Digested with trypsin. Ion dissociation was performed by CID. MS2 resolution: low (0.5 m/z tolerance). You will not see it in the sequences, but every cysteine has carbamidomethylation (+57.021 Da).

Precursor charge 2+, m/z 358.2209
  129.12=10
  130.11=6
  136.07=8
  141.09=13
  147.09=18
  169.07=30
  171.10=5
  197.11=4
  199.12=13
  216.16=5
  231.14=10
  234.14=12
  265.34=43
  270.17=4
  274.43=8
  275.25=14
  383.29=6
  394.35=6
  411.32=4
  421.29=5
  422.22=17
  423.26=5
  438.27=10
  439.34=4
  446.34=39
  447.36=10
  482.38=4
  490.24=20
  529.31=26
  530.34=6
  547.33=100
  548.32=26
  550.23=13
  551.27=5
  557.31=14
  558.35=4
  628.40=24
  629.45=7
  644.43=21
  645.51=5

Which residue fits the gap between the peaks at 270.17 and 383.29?
The residue mass of leucine or isoleucine (L/I) is 113.08, which matches the gap of 113.12.

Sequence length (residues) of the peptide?
Residues: 7.

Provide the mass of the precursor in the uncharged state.
From (m/z − 1.00728) × 2 we get 714.427 Da.

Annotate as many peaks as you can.
129.12 -> y1-H2O, 141.09 -> a2, 147.09 -> y1, 169.07 -> b2, 216.16 -> y2-H2O, 234.14 -> y2, 265.34 -> y5-H2O++, 270.17 -> b3, 274.43 -> y5++, 383.29 -> b4, 446.34 -> y4, 447.36 -> y4 isotope, 482.38 -> b5, 529.31 -> y5-H2O, 547.33 -> y5, 548.32 -> y5 isotope, 644.43 -> y6, 645.51 -> y6 isotope

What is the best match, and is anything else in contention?
APTLVSK
Estimated probability: 0.99

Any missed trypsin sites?
Zero missed sites.